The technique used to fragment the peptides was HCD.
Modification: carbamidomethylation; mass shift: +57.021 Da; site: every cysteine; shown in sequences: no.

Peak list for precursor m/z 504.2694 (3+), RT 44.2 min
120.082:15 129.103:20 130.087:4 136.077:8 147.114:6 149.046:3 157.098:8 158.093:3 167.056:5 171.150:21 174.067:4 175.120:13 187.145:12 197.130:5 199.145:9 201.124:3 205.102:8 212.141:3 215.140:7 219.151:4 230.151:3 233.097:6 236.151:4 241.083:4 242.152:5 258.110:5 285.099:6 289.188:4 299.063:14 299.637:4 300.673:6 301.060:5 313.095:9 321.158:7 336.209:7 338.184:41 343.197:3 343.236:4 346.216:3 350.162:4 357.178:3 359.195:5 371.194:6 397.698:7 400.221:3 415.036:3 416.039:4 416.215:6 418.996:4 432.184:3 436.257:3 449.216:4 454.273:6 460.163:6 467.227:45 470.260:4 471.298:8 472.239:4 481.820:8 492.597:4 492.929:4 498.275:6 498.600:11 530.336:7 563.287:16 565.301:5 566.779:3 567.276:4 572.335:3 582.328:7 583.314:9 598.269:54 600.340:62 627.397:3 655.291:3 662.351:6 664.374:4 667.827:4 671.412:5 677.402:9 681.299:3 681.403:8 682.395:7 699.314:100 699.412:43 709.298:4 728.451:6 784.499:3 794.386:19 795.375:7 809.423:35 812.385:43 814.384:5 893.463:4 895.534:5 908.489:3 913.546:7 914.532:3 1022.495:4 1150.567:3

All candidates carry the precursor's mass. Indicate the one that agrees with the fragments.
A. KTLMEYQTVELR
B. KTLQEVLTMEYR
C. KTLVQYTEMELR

The answer is B.

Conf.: very strong, 99%
Peak labels: 136.077 (immonium Y); 158.093 (y1-NH3); 175.120 (y1); 187.145 (TL-CO internal); 197.130 (TL-H2O internal); 205.102 (TM-CO internal); 212.141 (b2-H2O); 215.140 (TL internal); 230.151 (b2); 233.097 (TM internal); 236.151 (b4^2); 242.152 (LQ internal); 258.110 (QE internal); 299.637 (y4^2); 300.673 (b5^2); 321.158 (y2-NH3); 338.184 (y2); 343.197 (TLQ internal); 343.236 (b3); 350.162 (y5^2); 357.178 (QEV internal); 371.194 (LQE internal); 397.698 (y6-H2O^2); 449.216 (y3-H2O); 454.273 (b4-NH3); 467.227 (y3); 470.260 (LQEV internal); 471.298 (b4); 472.239 (TLQE internal); 498.275 (parent-H2O^3); 498.600 (parent-NH3^3); 582.328 (b5-H2O); 583.314 (b5-NH3); 598.269 (y4); 600.340 (b5); 671.412 (a6); 681.299 (y5-H2O); 681.403 (b6-H2O); 699.314 (y5); 699.412 (b6); 794.386 (y6-H2O); 795.375 (y6-NH3); 893.463 (y7-H2O); 895.534 (b8-H2O); 913.546 (b8); 1022.495 (y8-H2O); 1150.567 (y9-H2O)